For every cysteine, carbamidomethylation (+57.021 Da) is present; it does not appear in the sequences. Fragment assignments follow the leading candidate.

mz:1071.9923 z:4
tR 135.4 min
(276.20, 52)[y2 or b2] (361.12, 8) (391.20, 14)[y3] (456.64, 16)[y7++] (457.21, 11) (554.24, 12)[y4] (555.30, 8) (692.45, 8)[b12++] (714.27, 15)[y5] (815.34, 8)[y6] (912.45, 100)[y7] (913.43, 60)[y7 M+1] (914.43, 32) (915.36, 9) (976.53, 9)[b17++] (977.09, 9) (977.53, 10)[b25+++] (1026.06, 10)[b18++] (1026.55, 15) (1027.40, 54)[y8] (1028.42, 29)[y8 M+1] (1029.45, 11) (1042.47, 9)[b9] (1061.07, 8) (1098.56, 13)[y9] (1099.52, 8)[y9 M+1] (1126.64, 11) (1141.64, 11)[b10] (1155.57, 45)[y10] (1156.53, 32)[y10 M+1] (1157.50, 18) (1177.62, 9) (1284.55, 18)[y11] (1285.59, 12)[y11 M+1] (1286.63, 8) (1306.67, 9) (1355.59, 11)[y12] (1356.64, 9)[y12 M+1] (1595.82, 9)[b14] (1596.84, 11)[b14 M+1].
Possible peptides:
1. KFSSSTFEQVNQLVKEVVSLTEECCAEGADPTCYDTR | 0.99
Mods: only the fixed ones
Chemical formula: C180H282N48O67S3
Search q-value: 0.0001
Species: Mus musculus
Neutral mass: 4283.940 Da
Order not shown by the fragments: K1-Q9, N11-Q12, L13-V14, K15-V17, S19-C25, D35-R37

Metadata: Taxon: Mus musculus. For digestion, trypsin was used. MS2 resolution: low (0.5 m/z tolerance).